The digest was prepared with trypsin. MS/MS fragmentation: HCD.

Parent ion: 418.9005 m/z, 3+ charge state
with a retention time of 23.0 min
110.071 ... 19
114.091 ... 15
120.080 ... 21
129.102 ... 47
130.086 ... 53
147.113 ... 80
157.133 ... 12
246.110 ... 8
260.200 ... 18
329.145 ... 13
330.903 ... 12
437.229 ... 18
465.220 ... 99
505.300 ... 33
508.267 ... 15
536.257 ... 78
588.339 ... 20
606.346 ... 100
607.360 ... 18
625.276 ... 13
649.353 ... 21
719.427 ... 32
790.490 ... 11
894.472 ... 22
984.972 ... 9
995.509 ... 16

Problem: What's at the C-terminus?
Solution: Lysine, K.

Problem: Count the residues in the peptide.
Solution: Peptide length = 11 residues.

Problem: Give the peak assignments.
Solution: y1 +K 147.113, y2 +I 260.200, y5 +SGT 505.300, y6 +T 606.346, y7 +L 719.427, b3 +(+42.01)-REH 465.220, b4 +A 536.257, b5 +L 649.353, b9 995.509, y1-H2O 129.102, y1-NH3 130.086, y6-H2O 588.339, a3 437.229, a4 508.267, int(TSG) 246.110, H immonium 110.071

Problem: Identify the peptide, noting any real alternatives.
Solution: (+42.01)-REHALTSGTIK
Estimated confidence: firm
Other candidates: nothing close